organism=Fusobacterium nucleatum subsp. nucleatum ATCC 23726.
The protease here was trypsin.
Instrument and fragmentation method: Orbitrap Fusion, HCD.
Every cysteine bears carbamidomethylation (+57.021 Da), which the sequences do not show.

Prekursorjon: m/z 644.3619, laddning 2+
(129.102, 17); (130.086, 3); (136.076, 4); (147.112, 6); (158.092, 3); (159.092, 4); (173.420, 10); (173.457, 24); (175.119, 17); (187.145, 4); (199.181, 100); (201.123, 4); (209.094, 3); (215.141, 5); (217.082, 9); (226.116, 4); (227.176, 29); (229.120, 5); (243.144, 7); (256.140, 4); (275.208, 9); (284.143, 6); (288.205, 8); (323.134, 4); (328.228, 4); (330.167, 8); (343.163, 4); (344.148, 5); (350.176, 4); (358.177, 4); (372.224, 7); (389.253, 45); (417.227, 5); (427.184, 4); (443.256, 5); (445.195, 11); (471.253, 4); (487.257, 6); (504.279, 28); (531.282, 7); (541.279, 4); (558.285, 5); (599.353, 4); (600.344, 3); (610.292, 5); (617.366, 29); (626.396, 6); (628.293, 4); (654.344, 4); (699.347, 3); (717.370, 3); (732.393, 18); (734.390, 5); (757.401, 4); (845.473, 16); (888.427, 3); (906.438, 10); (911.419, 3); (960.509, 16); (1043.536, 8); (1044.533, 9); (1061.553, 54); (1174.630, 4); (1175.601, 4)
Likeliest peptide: IITDLDLN[+0.9840]NKK
Confidence: 0.50
Next best: LITDLDLN[+0.9840]NKK (0.50)
Precursor neutral mass: 1286.709 Da
Interpreted peaks, taking the likeliest candidate: 199.18 is a2, 1061.55 is y9, 389.25 is y3, 227.18 is b2, 617.37 is y5, 504.28 is y4, 732.39 is y6, 129.10 is y1-18, 960.51 is y8, 845.47 is y7, 445.20 is int. TDLD, 275.21 is y2, 217.08 is int. TD, 1044.53 is y9-17, 330.17 is int. ITD, 1043.54 is y9-18, 372.22 is y3-17, 531.28 is y9(2+), 487.26 is y4-17, 147.11 is y1, 229.12 is int. DL, 215.14 is int. IT, 443.26 is b4, 344.15 is int. DLD, 1174.63 is y10, 201.12 is int. DL-28, 328.23 is b3, 187.15 is int. IT-28, 343.16 is int. LN[+0.9840]N, 358.18 is int. N[+0.9840]NK, 130.09 is y1-17, 600.34 is y5-17